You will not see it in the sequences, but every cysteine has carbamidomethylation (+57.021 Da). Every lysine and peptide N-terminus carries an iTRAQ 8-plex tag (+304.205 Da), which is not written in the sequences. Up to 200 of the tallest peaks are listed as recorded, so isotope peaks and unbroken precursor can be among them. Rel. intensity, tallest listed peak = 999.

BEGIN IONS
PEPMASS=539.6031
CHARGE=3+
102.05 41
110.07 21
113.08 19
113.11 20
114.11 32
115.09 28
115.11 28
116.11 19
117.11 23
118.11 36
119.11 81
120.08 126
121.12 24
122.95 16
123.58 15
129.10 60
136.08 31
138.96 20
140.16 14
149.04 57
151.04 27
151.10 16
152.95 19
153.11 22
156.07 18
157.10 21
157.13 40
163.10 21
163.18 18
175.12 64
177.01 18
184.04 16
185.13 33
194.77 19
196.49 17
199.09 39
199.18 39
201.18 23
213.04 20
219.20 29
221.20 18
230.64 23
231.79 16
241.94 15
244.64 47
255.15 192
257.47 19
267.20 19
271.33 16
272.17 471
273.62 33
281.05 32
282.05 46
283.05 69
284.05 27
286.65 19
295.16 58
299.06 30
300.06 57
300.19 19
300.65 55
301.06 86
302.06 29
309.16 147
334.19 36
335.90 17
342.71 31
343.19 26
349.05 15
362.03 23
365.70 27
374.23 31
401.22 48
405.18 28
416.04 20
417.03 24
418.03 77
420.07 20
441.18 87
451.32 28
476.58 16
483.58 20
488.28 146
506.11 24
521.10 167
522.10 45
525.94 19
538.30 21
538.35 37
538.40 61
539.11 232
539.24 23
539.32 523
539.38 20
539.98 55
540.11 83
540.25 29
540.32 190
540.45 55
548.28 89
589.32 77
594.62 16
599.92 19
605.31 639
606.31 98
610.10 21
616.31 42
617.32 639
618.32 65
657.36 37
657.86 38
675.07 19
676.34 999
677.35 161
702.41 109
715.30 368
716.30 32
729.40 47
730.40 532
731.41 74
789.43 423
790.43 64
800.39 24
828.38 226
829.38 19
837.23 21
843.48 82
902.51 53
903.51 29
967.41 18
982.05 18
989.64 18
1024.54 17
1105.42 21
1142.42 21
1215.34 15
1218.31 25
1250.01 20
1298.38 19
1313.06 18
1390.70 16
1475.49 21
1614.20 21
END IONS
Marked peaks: 175.12 = y(1) +R | 272.17 = y(2) +P | 401.22 = y(3) +E | 548.28 = y(4) +F | 605.31 = y(5) +G | 676.34 = y(6) +A | 789.43 = y(7) +I | 902.51 = y(8) +L | 715.30 = b(3) +S[Phospho]NE | 828.38 = b(4) +L | 255.15 = y(2)-NH3 | 488.28 = b(2)-H3PO4 | 617.32 = b(3)-H3PO4 | 730.40 = b(4)-H3PO4 | 843.48 = b(5)-H3PO4 | 800.39 = a(4) | 157.13 = internal-IA-CO | 185.13 = internal-IA | 405.18 = internal-AGFE | 102.05 = imm. E | 113.11 = reporter | 114.11 = reporter | 115.11 = reporter | 116.11 = reporter | 117.11 = reporter | 118.11 = reporter | 119.11 = reporter | 121.12 = reporter | 606.31 = y(5) 13C | 618.32 = b(3)-H3PO4 13C | 677.35 = y(6) 13C | 716.30 = b(3) 13C | 731.41 = b(4)-H3PO4 13C | 790.43 = y(7) 13C | 829.38 = b(4) 13C | 903.51 = y(8) 13C
ID: S[Phospho]NELIAGFEPR
Chance of being right: 0.99
Chemical formula: C61[13C]7H110N18[15N]O24P
Backbone bonds with an ion: 8 of 10
Measured neutral mass: 1615.787 Da

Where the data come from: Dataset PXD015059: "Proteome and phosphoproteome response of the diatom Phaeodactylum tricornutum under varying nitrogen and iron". The material is from Phaeodactylum tricornutum. Sample details: material: cells; fraction: fraction 2. The instrument was LTQ Orbitrap Velos.